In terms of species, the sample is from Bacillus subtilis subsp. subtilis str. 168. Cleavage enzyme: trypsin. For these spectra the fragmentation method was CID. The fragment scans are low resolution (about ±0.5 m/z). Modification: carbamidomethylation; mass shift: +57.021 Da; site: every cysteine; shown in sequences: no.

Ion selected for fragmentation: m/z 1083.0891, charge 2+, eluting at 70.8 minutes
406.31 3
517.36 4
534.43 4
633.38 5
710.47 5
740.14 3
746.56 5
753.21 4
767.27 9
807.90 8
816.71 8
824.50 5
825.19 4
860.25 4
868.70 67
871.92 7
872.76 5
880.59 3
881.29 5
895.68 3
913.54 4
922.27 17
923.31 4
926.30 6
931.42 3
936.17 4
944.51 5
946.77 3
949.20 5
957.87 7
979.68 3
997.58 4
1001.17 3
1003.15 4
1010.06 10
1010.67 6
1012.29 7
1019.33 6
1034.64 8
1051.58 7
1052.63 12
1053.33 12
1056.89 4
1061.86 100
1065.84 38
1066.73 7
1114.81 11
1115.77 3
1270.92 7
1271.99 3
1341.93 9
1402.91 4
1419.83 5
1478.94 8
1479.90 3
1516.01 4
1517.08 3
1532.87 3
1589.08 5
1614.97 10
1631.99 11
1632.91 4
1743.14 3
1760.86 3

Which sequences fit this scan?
{"[Carbamyl]-VTADSGIHARPATVLVQTASK": "good, 85%", "something unlisted": "speculative, 15%"}

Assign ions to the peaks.
406.31 -> y4, 534.43 -> y5, 633.38 -> y6, 746.56 -> y7, 946.77 -> y9, 1114.81 -> y11, 1270.92 -> y12, 1341.93 -> y13, 1478.94 -> y14, 740.14 -> y14++, 825.19 -> y16++, 868.70 -> y17++, 926.30 -> y18++, 1012.29 -> y20++, 824.50 -> b8, 895.68 -> b9, 1051.58 -> b10, 1419.83 -> b14, 1532.87 -> b15, 767.27 -> b15++, 1631.99 -> b16, 1010.06 -> b20++, 1034.64 -> b10-NH3, 1402.91 -> b14-NH3, 1516.01 -> b15-NH3, 1614.97 -> b16-NH3, 1743.14 -> b17-NH3, 922.27 -> b18-H2O++, 1115.77 -> y11 isotope, 1271.99 -> y12 isotope, 1479.90 -> y14 isotope, 1517.08 -> b15-NH3 isotope, 1632.91 -> b16 isotope

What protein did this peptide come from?
Phosphocarrier protein HPr (ptsH, P08877), residues 8 to 28.

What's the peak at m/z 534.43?
The peak at m/z 534.43 is y5: the last 5 residues (QTASK), charge 1+.

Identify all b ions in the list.
b8, b9, b10, b14, b15, b16 and b20.